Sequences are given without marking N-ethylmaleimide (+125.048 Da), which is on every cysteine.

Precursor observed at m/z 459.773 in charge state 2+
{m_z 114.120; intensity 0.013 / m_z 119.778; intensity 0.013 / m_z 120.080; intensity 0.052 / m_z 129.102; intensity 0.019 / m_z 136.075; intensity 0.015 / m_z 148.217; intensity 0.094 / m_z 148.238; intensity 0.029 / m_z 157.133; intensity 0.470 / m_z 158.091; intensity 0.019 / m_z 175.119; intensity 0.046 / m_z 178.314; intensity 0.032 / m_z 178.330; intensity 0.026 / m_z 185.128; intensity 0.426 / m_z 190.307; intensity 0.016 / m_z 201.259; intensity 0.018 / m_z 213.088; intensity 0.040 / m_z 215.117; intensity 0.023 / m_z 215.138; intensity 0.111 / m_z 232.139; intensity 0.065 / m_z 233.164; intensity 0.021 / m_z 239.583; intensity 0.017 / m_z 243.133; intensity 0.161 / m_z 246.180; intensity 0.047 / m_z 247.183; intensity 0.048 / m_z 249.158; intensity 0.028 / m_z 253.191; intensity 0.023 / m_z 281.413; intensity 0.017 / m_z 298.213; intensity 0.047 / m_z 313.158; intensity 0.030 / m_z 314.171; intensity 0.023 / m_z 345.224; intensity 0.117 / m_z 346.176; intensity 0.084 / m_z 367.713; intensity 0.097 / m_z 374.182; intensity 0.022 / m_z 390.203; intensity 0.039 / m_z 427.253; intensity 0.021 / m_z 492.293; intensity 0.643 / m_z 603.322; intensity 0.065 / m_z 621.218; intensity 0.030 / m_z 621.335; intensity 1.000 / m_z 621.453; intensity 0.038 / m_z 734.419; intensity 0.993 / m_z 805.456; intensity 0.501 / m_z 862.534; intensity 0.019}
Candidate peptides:
- LAIEFLGR (confidence 99%)
Mods: none
Monoisotopic mass: 917.5335 Da
Intensity explained: 87%
Cleavages seen: 7 of 7
Order not fixed by the main ion series: none
Labelled peaks:
- 120.080: F immonium
- 157.133: a2
- 158.091: y1-NH3
- 175.119: y1
- 185.128: b2
- 215.138: internal IE-CO
- 232.139: y2
- 243.133: internal IE
- 298.213: b3
- 314.171: internal AIE
- 345.224: y3
- 367.713: y6^2
- 390.203: internal IEF
- 427.253: b4
- 492.293: y4
- 603.322: y5-H2O
- 621.335: y5
- 734.419: y6
- 805.456: y7

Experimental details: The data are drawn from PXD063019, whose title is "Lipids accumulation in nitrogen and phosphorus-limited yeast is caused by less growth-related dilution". Species listed for the study: Yarrowia lipolytica and Rhodotorula toruloides. Sample details: strain: IFO0880; material: cells; method: label-free data-dependent acquisition, Orbitrap Fusion Lumos. Peptides were generated by digestion with trypsin. Fragmentation was done with HCD.